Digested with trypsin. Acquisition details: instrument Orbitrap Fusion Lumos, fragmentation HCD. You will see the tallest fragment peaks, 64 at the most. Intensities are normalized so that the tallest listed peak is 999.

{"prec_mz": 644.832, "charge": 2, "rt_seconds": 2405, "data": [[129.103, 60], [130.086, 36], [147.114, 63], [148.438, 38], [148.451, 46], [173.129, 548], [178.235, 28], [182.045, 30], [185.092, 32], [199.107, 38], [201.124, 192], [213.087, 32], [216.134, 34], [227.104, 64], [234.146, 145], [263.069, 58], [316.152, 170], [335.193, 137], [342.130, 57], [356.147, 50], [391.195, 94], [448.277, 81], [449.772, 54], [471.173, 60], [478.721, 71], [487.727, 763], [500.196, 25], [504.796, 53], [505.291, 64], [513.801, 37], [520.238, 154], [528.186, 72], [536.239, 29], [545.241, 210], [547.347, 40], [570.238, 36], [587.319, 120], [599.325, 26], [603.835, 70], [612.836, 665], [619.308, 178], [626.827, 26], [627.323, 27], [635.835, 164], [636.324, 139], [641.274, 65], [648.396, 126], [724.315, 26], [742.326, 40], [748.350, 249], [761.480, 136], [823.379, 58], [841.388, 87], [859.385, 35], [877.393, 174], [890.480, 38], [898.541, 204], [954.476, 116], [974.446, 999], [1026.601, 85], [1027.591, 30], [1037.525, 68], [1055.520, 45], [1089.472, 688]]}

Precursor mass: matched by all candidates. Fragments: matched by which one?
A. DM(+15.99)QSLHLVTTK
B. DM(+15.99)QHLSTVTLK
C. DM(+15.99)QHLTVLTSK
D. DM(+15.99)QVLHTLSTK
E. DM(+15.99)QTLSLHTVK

C fits best. Matched b and y ions per candidate: 9 for A, 11 for B, 19 for C, 11 for D and 7 for E.

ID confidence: 0.99
Explained peaks: precursor-CH4SO++ 612.84, y8 898.54, precursor-H2O++ 635.84, y2 234.15, precursor-NH3++ 636.32, y3 335.19, y7 761.48, y6 648.40, y10++ 587.32, b8 954.48, b7 841.39, y9 1026.60, y4 448.28, b4 528.19, b9-H2O 1037.53, b5 641.27, y9-NH3++ 505.29, y1 147.11, y1-H2O 129.10, b2 263.07, b7-H2O 823.38, y8++ 449.77, y9-H2O++ 504.80, b9 1055.52, y5 547.35, b6 742.33, b8-CH4SO 890.48, y9++ 513.80, y1-NH3 130.09, y2-H2O 216.13, b6-H2O 724.32, a4 500.20
Probably mixed in: SIDPEEVESRE (2+, m/z 645.30): b2 201.12, b3 316.15, y3 391.20, y4 520.24, y5 619.31, y6 748.35, y7 877.39, y8 974.45, y9 1089.47